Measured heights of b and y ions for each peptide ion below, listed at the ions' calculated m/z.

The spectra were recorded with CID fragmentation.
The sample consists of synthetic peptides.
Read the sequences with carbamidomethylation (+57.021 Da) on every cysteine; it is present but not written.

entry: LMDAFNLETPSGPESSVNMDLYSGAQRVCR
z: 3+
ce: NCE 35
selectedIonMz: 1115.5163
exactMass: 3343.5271
peak_mz: [1155.534,1270.579,1384.142,1327.121,1035.482,1457.677,1063.491,785.367,805.391,1096.532,934.434,1107.007,789.415,878.417,1034.981,1209.616,1550.709,605.311,662.825,692.307,728.345,921.933,986.454,1276.588,1373.641,548.769,846.436,1219.566,1324.643,1455.683,1585.715]
height: [100,40,21,18,11,8,6,5,5,5,4,4,3,3,3,3,3,2,2,2,2,2,2,2,2,1,1,1,1,1,1]
assignment: ["y21(2+)","y23(2+)","y25(2+)","y24(2+)","b9","y26(2+)","y19(2+)","y13(2+)","b7","y9","b8","y20(2+)","y6","y15(2+)","y18(2+)","y10","y28(2+)","y10(2+)","y11(2+)","b6","y12(2+)","y16(2+)","y17(2+)","b12","b13","y9(2+)","y7","b11","y11","y12","b29(2+)"]

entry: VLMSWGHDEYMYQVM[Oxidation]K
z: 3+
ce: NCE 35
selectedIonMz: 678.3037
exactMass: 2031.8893
peak_mz: [910.876,845.355,801.839,967.418,708.800,943.899,213.160,815.379,609.766,978.442,528.234,617.312,684.339,870.381,926.419]
height: [100,24,7,7,6,5,4,3,2,2,1,1,1,1,1]
assignment: ["y14(2+)","y13(2+)","y12(2+)","y15(2+)","y11(2+)","b15(2+)","b2","y6","b10(2+)","y7","b9(2+)","b5","y5","b14(2+)","b8"]

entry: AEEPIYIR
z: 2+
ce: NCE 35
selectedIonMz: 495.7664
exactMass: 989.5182
peak_mz: [661.403,790.446,201.087,330.130,395.727,451.266,331.205,288.203,175.119,540.266,460.248,564.350,703.330,816.414,282.679]
height: [100,44,41,35,23,15,13,12,5,4,3,3,3,3,2]
assignment: ["y5","y6","b2","b3","y6(2+)","y3","y5(2+)","y2","y1","b5","y7(2+)","y4","b6","b7","y4(2+)"]

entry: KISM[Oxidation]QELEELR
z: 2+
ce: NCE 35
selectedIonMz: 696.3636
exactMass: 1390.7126
peak_mz: [1150.541,288.203,1104.524,659.372,916.473,788.415,1263.625,417.246,546.288,632.316,975.482,1063.509,733.355,1217.608,242.186,846.439,575.774,532.258,329.218,394.711,476.254,604.312,458.740]
height: [100,65,48,44,39,32,31,27,24,23,16,13,10,10,8,8,5,4,3,2,2,2,1]
assignment: ["y9","y2","b9","y5","y7","y6","y10","y3","y4","y10(2+)","b8","y8","b6","b10","b2","b7","y9(2+)","y8(2+)","b3","y6(2+)","b4","b5","y7(2+)"]

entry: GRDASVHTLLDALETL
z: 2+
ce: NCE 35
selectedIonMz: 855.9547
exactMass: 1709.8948
peak_mz: [739.884,618.820,790.407,675.362,1050.569,1165.596,937.485,583.302,723.353,586.294,824.401,827.444,1125.615,1236.633,661.340,1349.717,525.788,469.246,774.424,412.704,329.157,487.226,887.508,1382.753,362.192,546.313,988.556,1478.760,1224.683]
height: [100,49,42,39,26,26,21,20,19,16,13,11,11,10,9,8,6,5,5,4,3,3,3,3,2,2,2,2,1]
assignment: ["b14(2+)","b12(2+)","b15(2+)","b13(2+)","b10","b11","b9","b11(2+)","b7","b6","b8","y15(2+)","y10","b12","y6","b13","b10(2+)","b9(2+)","y7","b8(2+)","b3","b5","y8","y13","y3","y5","y9","b14","y11"]